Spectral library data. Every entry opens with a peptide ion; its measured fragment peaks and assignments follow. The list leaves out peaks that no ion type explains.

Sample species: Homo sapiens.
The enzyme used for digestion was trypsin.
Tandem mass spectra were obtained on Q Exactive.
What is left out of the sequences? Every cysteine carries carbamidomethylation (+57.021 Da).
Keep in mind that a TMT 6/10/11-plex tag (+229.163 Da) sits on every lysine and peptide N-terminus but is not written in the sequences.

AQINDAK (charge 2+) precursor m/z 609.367
230.170, 100 = tag ion | 273.212, 23 = a1 | 301.208, 42 = b1 | 376.276, 24 = y1 | 401.270, 10 = a2
429.266, 47 = b2 | 447.313, 78 = y2 | 514.359, 11 = a3 | 542.348, 14 = b3 | 545.313, 2 = y3-17
562.339, 10 = y3 | 600.361, 3 = prec-18(2+) | 600.852, 7 = prec-17(2+) | 656.395, 11 = b4 | 659.358, 3 = y4-17
676.385, 23 = y4 | 771.419, 48 = b5 | 789.465, 14 = y5 | 842.459, 6 = b6 | 899.514, 2 = y6-18
917.524, 7 = y6
Confidence: almost certain

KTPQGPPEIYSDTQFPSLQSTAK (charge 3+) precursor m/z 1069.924
185.090, 13 = int. PS | 227.102, 10 = int. PE | 230.114, 7 = int. TQ | 230.170, 100 = tag ion | 324.155, 16 = int. PPE
376.276, 52 = y1 | 381.179, 7 = int. GPPE | 426.235, 7 = int. PSLQ | 437.240, 8 = int. PPEI | 447.312, 25 = y2
548.360, 29 = y3 | 559.433, 8 = a1 | 587.428, 32 = b1 | 635.392, 46 = y4 | 660.479, 23 = a2
670.470, 8 = b2-18 | 688.476, 44 = b2 | 745.442, 7 = y5-18 | 763.446, 14 = y5 | 876.535, 7 = y6
885.594, 41 = a4 | 886.488, 8 = b12(2+) | 913.587, 52 = b4 | 942.620, 10 = a5 | 963.569, 16 = y7
970.609, 79 = b5 | 1060.622, 52 = y8 | 1067.662, 41 = b6 | 1207.680, 7 = y9 | 1265.763, 35 = a8
1293.759, 89 = b8 | 1378.843, 8 = a9 | 1406.839, 25 = b9
Confidence: almost certain

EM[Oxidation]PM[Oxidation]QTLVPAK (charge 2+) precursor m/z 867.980
230.170, 68 = tag ion | 331.218, 31 = a1 | 359.213, 48 = b1 | 373.156, 5 = int. PM[Oxidation]Q | 376.276, 37 = y1
442.250, 18 = b2-64 | 447.309, 3 = y2 | 506.249, 8 = b2 | 544.366, 100 = y3 | 643.433, 13 = y4
686.336, 3 = b4-64 | 756.516, 7 = y5 | 857.567, 4 = y6 | 915.444, 4 = b6-64 | 1028.526, 4 = b7-64
Confidence: almost certain

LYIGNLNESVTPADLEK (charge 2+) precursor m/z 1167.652
216.098, 2 = int. NE-28 | 228.134, 3 = int. NL | 230.170, 100 = tag ion | 244.093, 3 = int. NE | 284.124, 10 = int. PAD
315.259, 32 = a1 | 343.254, 57 = b1 | 376.276, 28 = y1 | 397.211, 3 = int. PADL | 478.324, 14 = a2
487.308, 3 = y2-18 | 505.320, 10 = y2 | 506.318, 45 = b2 | 591.408, 6 = a3 | 618.404, 20 = y3
676.424, 10 = b4 | 733.429, 7 = y4 | 762.473, 8 = a5 | 790.469, 20 = b5 | 875.562, 4 = a6
901.522, 28 = y6 | 903.550, 5 = b6 | 1002.572, 7 = y7 | 1017.596, 4 = b7 | 1146.640, 4 = b8
Confidence: almost certain

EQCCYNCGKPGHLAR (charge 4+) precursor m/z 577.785
110.071, 31 = immonium H | 112.087, 7 = immonium R-17 | 133.043, 60 = immonium C(cam) | 136.076, 72 = immonium Y | 175.119, 35 = y1
195.088, 7 = int. GH | 230.170, 100 = tag ion | 246.157, 8 = y2 | 248.653, 7 = y4(2+) | 292.141, 12 = int. PGH
331.218, 11 = a1 | 359.213, 44 = b1 | 359.241, 10 = y3 | 405.225, 6 = int. PGHL | 415.287, 7 = int. GK
459.277, 15 = a2 | 469.262, 7 = b2-18 | 476.264, 9 = int. PGHLA | 487.272, 72 = b2 | 553.322, 7 = y5
575.317, 8 = int. CGK | 619.309, 31 = a3 | 647.304, 30 = b3 | 650.375, 38 = y6 | 779.340, 30 = a4
807.334, 20 = b4 | 1064.655, 19 = y8 | 1224.687, 15 = y9 | 1321.711, 15 = y10-17 | 1338.733, 12 = y10
Confidence: almost certain

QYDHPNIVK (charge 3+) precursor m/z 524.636
101.071, 2 = immonium Q | 110.072, 53 = immonium H | 184.108, 9 = int. PN-28 | 200.140, 5 = int. NI-28 | 212.103, 35 = int. PN
225.099, 2 = int. DH-28 | 228.135, 2 = int. NI | 230.170, 56 = tag ion | 253.093, 2 = int. DH | 325.187, 6 = int. PNI
330.234, 9 = a1 | 358.229, 25 = b1 | 376.276, 52 = y1 | 378.188, 2 = b4-18(2+) | 457.334, 2 = y2-18
475.344, 47 = y2 | 493.297, 5 = a2 | 521.293, 12 = b2 | 588.429, 17 = y3 | 636.319, 100 = b3
685.445, 3 = y4-17 | 702.472, 17 = y4 | 745.383, 24 = a4 | 755.366, 3 = b4-18 | 773.378, 26 = b4
799.522, 7 = y5 | 984.474, 6 = b6
Confidence: almost certain